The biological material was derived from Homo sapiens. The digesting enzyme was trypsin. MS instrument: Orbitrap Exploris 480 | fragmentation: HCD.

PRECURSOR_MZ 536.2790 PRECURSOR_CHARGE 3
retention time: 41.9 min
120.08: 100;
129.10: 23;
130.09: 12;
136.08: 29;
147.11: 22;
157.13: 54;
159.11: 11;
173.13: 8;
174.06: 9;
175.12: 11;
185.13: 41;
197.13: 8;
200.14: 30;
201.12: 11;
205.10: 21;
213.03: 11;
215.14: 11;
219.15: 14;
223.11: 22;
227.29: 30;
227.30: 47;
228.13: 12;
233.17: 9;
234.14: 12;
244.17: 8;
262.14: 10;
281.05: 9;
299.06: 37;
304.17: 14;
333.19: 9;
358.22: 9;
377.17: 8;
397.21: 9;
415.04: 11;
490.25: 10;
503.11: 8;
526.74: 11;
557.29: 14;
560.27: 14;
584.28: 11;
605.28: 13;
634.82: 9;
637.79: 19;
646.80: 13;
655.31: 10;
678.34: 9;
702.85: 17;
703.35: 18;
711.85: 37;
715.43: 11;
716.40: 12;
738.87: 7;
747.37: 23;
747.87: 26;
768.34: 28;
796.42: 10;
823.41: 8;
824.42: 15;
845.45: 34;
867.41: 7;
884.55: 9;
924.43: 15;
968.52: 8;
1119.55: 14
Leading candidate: LALW(+3.99)GEHTGQLYSK (90%)
Modifications: oxidation to kynurenine on W4 | Chemical formula: C73H111N19O22 | Calculated mass: 1605.8151 Da | Species: Homo sapiens | Residues whose order the peaks leave open: G5-H7, T8-L11
Fragment assignments:
- 129.10: y1-H2O
- 130.09: y1-NH3
- 136.08: imm. Y
- 147.11: y1
- 157.13: a2
- 185.13: b2
- 234.14: y2
- 397.21: y3
- 560.27: y10(2+)
- 646.80: y11-NH3(2+)
- 655.31: y11(2+)
- 678.34: y6-NH3
- 702.85: y12-H2O(2+)
- 703.35: y12-H2O(2+) M+1
- 711.85: y12(2+)
- 747.37: y13(2+)
- 747.87: y13(2+) M+1
- 796.42: y7
- 1119.55: y10